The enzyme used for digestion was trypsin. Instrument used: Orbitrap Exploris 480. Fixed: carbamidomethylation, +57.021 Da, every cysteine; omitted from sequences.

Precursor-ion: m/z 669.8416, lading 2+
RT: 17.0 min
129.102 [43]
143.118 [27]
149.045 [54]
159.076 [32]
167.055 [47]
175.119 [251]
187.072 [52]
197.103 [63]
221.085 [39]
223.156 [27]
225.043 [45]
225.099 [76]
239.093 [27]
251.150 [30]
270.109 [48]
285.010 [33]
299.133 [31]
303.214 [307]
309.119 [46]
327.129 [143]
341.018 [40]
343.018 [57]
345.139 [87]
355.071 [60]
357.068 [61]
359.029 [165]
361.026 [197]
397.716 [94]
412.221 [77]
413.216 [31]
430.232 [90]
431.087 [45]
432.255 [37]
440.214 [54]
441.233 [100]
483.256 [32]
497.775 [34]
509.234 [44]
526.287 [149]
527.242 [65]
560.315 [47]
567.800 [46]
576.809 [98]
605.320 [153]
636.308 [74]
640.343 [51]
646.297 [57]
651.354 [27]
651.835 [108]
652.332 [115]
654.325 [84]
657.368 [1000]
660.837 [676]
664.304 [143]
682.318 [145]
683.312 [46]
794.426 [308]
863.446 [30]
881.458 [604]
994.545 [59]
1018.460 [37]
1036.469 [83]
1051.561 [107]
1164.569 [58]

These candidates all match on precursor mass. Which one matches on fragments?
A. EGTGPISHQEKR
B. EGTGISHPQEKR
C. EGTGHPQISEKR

Result: B, EGTGISHPQEKR.

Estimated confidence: firm, 99%
Ions assigned: a2+ 159.076, y1+ 175.119, b2+ 187.072, internal SH-CO 197.103, internal SH 225.099, b3-H2O+ 270.109, y2+ 303.214, b4-H2O+ 327.129, b4+ 345.139, y6++ 397.716, y3+ 432.255, b5-H2O+ 440.214, y7++ 441.233, internal PQEK 483.256, y8++ 497.775, y9++ 526.287, b6-H2O+ 527.242, y4+ 560.315, y10-H2O++ 567.800, y10++ 576.809, y11++ 605.320, y5-NH3+ 640.343, a7+ 654.325, y5+ 657.368, precursor-H2O++ 660.837, b7-H2O+ 664.304, b7+ 682.318, y6+ 794.426, y7-H2O+ 863.446, y7+ 881.458, y8+ 994.545, b10-H2O+ 1018.460, b10+ 1036.469, y9+ 1051.561, b11+ 1164.569